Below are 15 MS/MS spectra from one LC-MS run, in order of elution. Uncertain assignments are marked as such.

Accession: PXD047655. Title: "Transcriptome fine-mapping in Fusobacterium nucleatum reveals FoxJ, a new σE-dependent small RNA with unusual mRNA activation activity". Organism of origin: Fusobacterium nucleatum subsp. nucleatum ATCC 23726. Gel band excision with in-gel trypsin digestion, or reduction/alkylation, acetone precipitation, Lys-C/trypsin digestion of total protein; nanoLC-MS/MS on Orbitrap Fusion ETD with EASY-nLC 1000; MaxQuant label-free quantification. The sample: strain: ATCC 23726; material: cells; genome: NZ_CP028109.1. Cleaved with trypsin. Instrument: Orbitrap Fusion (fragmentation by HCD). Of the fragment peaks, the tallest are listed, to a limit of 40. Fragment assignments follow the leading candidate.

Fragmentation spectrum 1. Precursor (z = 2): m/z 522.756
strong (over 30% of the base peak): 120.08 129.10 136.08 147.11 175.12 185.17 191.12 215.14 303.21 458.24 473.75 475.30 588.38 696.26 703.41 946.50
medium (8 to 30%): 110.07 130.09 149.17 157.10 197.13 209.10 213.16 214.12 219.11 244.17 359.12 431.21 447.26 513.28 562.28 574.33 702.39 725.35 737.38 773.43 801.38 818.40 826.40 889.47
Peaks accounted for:
129.10: y1-H2O
120.08: Imm-F
136.08: Imm-Y
191.12: a2
147.11: y1
562.28: y5
219.11: b2
826.40: y7
447.26: y4
130.09: y1-NH3
725.35: y6
Peptide call: FATYN[+0.9840]KGDK, probability 90%

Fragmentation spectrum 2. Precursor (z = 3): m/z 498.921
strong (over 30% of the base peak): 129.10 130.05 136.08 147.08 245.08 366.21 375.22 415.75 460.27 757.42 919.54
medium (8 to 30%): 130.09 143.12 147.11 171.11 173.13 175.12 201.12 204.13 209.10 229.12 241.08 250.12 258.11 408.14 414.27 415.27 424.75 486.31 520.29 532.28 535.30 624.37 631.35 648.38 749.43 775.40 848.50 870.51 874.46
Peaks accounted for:
129.10: y1-H2O
136.08: Imm-Y
147.11: y1
775.40: y7
130.09: y1-NH3
201.12: a2
874.46: y8
229.12: b2
Peptide call: LDEYVVGQDEAKK as its M+1 isotope, probability 80%

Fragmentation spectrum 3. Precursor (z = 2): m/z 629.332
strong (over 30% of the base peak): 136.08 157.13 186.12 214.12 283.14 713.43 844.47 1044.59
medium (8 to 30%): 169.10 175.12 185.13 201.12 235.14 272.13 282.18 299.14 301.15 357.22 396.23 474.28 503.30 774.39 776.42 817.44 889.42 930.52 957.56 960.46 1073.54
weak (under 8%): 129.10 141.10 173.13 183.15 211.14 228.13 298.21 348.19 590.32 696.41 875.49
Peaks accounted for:
157.13: a2
185.13: b2
889.42: y7
960.46: y8
175.12: y1
774.39: y6
474.28: y3
1073.54: y9
298.21: b3
Peptide call: AILAN[+0.9840]NADWLR, probability 98%

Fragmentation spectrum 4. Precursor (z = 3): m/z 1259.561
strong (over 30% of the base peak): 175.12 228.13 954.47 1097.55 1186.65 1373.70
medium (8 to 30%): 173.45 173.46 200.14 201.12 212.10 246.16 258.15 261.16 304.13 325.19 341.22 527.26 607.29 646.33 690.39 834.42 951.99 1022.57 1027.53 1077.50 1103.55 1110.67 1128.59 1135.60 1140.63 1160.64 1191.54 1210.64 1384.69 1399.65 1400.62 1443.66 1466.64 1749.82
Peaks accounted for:
175.12: y1
834.42: y7
1400.62: y26++
1191.54: y11
607.29: y5
1399.65: y13
1077.50: y10
325.19: internal PNI
246.16: y2
304.13: b3-H2O
Peptide call: YGTAAGPNIMYFETGQGSELSSDAHNGADQVTMEAR as its M+1 isotope, probability 55%

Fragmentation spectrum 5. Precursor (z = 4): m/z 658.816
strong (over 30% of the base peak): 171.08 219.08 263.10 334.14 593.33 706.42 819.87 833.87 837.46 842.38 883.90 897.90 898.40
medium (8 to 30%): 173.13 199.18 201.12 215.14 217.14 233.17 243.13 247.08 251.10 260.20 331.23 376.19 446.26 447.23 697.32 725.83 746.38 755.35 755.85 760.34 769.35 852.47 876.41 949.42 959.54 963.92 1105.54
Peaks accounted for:
833.87: b14++
593.33: y5
898.40: b15++ isotope
897.90: b15++
706.42: y6
334.14: internal FDA
263.10: internal FD
837.46: y7
769.35: b13++
331.23: y3
446.26: y4
260.20: y2
760.34: b13-H2O++
215.14: a2
447.23: internal IFDA
376.19: internal IFD
725.83: b12++
697.32: b11++
243.13: b2
Peptide call: IEDTDRNRYTEGSEQMIFDALK as its M+1 isotope, probability 99%

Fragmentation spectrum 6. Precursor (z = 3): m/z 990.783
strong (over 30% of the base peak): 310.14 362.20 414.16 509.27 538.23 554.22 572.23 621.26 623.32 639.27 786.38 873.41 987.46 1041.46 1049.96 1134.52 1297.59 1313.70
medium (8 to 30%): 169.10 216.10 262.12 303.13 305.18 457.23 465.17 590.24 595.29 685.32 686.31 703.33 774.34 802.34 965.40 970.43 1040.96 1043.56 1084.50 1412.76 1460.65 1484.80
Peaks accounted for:
1049.96: y19++
1134.52: y10
362.20: y4
509.27: y5
987.46: y9
623.32: y6
1297.59: y11
873.41: y8
310.14: internal PPD
1041.46: y19-NH3++
572.23: b6-H2O
538.23: internal PPDGGN
414.16: b4-H2O
786.38: y7
686.31: b7-NH3
305.18: y3
169.10: internal PA
685.32: b7-H2O
970.43: y9-NH3
216.10: internal NT
703.33: b7
590.24: b6
1040.96: y19-H2O++
1460.65: y12
303.13: a3
262.12: internal FN
Peptide call: ESNTSALPAPPDGGNTYYFNSYNFGGTK as its M+1 isotope, probability 90%

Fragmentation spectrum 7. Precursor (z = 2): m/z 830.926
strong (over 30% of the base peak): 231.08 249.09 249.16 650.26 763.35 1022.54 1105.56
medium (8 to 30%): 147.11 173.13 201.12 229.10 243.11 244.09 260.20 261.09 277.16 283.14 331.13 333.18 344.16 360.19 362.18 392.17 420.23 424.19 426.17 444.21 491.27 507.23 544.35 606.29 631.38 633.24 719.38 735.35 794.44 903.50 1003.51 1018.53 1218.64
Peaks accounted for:
1022.54: y9
249.16: a2
650.26: internal PMYSGN
277.16: b2
344.16: internal LM[+15.9949]T-H2O
507.23: b4-H2O
362.18: internal LM[+15.9949]T
424.19: b3
631.38: y6
360.19: b3-CH4SO
260.20: y2
794.44: y7
147.11: y1
392.17: internal PMY
544.35: y5
Peptide call: YLM[+15.9949]TLPMYSGNILK as its M+1 isotope, probability 99%

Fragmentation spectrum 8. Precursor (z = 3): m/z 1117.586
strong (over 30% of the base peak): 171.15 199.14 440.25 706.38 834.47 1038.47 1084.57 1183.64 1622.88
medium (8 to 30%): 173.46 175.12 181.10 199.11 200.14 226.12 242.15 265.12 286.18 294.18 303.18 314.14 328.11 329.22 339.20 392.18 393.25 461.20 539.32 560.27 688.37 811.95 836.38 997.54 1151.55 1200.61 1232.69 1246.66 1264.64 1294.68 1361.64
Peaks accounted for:
706.38: y6
171.15: a2
1622.88: y14
1084.57: y9
199.14: b2
440.25: internal PTLQ
1183.64: y10
834.47: y7
688.37: y6-H2O
339.20: b4-H2O
811.95: y14++
461.20: internal PTDF
1294.68: y11-NH3
393.25: y3
200.14: internal AK
539.32: internal PTLQV
199.11: internal PT
560.27: internal PTDFV
181.10: internal PT-H2O
314.14: internal PTD
286.18: b3
392.18: internal YEV
997.54: y8
242.15: internal LQ
Peptide call: VVSAKDSNKYEVYMLPTLQVSYKPTDFVK as its M+1 isotope, probability 85%

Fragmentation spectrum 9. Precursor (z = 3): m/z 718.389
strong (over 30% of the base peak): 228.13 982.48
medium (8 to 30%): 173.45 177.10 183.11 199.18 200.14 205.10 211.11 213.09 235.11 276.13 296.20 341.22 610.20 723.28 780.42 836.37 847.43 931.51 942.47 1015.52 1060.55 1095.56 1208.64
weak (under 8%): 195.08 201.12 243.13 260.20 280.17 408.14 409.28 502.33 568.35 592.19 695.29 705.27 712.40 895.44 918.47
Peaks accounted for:
942.47: b9
568.35: y6
712.40: y8
Peptide call: KLNPSMN[+0.9840]GVILC[+57.0215]LSGPPGIGK, probability 40% / KLN[+0.9840]PSMNGVILC[+57.0215]LSGPPGIGK, probability 10%

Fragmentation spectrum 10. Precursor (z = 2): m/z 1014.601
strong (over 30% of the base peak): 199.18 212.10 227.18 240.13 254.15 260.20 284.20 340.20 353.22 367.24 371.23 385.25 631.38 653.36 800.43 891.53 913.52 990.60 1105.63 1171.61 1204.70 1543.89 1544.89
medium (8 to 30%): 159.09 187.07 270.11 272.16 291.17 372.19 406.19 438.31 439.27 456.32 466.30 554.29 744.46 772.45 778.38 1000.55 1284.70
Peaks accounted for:
1544.89: y14 isotope
367.24: b4-H2O
1543.89: y14
227.18: b2
199.18: a2
340.20: internal PNK
254.15: internal LGT-H2O
1105.63: y10
260.20: y2
653.36: internal PNKVDV
385.25: b4
891.53: y8
1204.70: y11
371.23: internal LGTV
212.10: internal PN
990.60: y9
631.38: y6
284.20: b3
272.16: internal LGT
439.27: internal VPNK
772.45: y14++
554.29: internal PNKVD
466.30: b5-H2O
744.46: y7
372.19: internal LSGN
Peptide call: ILGTVPNKVDVFLSGNIIK as its M+1 isotope, probability 99%

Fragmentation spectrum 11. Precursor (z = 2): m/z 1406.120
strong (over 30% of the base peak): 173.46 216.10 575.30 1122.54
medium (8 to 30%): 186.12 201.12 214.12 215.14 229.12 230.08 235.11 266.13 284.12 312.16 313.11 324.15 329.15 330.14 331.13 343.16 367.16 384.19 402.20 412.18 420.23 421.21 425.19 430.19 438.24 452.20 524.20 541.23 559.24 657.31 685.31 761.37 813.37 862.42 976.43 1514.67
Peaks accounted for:
1122.54: y8
575.30: y4
216.10: b2
266.13: internal HQ
761.37: y5
331.13: b3
862.42: y6
230.08: internal NN[+0.9840]
685.31: internal PYTWH
430.19: b4
813.37: internal PYTWHQ
438.24: y3
229.12: internal VE
421.21: y3-NH3
402.20: a4
541.23: b5-H2O
313.11: b3-H2O
420.23: y3-H2O
412.18: b4-H2O
324.15: internal WH
201.12: internal LS
452.20: internal WHQ
559.24: b5
235.11: internal SF
329.15: internal NN[+0.9840]V
1514.67: y12
425.19: internal TWH
Peptide call: TNN[+0.9840]VELSFDFEGGYDPYTWHQYK, probability 85%

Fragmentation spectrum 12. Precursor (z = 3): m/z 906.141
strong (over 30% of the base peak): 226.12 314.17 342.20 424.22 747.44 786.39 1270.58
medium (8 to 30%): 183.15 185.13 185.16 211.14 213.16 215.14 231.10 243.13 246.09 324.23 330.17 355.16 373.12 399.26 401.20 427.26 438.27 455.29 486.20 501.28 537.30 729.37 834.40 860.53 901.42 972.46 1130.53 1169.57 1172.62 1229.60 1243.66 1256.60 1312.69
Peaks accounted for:
747.44: y6
424.22: y3
860.53: y7
355.16: internal PQE
1256.60: b14
537.30: y4
438.27: internal PLIN
324.23: internal IIP
486.20: internal PQEM
1169.57: b13
Peptide call: ASGSGLQFVHGGASPQEMIIPLINYK as its M+2 isotope, probability 60%

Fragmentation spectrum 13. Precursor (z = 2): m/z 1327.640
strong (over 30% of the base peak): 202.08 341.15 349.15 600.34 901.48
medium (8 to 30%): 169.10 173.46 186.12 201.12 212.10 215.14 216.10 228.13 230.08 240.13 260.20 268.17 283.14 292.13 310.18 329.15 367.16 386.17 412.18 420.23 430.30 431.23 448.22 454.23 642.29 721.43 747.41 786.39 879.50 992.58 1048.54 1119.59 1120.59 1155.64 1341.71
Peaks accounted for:
901.48: y8
600.34: y5
202.08: a2
341.15: internal PNE
268.17: internal PAV
1048.54: y9
230.08: b2
386.17: b4
454.23: internal PNEL
431.23: internal PAVY
329.15: b3
642.29: internal PGFPNE
1120.59: y10 isotope
240.13: internal APA
260.20: y2
1119.59: y10
747.41: y6
Peptide call: NDVGMAPAVYIDGMVAFPGFPNELK as its M+2 isotope, probability 90%

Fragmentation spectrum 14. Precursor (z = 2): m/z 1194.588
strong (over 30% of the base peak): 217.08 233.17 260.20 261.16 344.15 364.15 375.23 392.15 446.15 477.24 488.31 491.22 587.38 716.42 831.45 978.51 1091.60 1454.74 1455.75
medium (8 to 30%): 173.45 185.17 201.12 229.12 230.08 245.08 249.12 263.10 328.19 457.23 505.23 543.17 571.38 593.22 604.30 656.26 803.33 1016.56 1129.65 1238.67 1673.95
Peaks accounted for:
233.17: a2
260.20: y2
375.23: y3
488.31: y4
261.16: b2
978.51: y8
392.15: internal FDE
364.15: internal FTD
587.38: y5
1455.75: y12 isotope
491.22: internal FDEV
477.24: b4
716.42: y6
1454.74: y12
446.15: internal TDND
831.45: y7
1091.60: y9
217.08: internal TD
344.15: internal DEV
230.08: internal DN
1238.67: y10
201.12: internal LS
229.12: internal EV
263.10: internal FD
245.08: internal DE
249.12: internal FT
803.33: b7-NH3
328.19: internal VID
457.23: internal DEVI
505.23: internal IFDE
Peptide call: IFTDNDNLSEFIFDEVIDLK as its M+1 isotope, probability 95%

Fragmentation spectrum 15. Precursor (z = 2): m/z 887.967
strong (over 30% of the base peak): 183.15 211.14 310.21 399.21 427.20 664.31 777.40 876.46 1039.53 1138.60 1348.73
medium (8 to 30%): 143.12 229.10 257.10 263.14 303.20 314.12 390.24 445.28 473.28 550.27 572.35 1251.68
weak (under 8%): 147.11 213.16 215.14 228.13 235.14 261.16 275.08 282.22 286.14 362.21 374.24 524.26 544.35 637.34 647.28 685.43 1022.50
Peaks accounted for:
211.14: internal IP
1039.53: y9
183.15: internal IP-CO
777.40: y7
310.21: internal PLV
1138.60: y10
1348.73: y12
664.31: y6
876.46: y8
399.21: a4
427.20: b4
473.28: internal PLVY
550.27: y5
390.24: y4
314.12: b3
572.35: internal PLVYV
263.14: internal VY
229.10: a2
257.10: b2
1251.68: y11
303.20: y3
147.11: y1
647.28: y6-NH3
685.43: internal PLVYVL
235.14: internal VY-CO
524.26: b5
228.13: internal LN
637.34: b6
362.21: internal VYV
1022.50: y9-NH3
275.08: internal NC[+57.0215]
213.16: internal LV
Peptide call: C[+39.9949]LGIPLVYVLNC[+57.0215]SGVK, probability 75%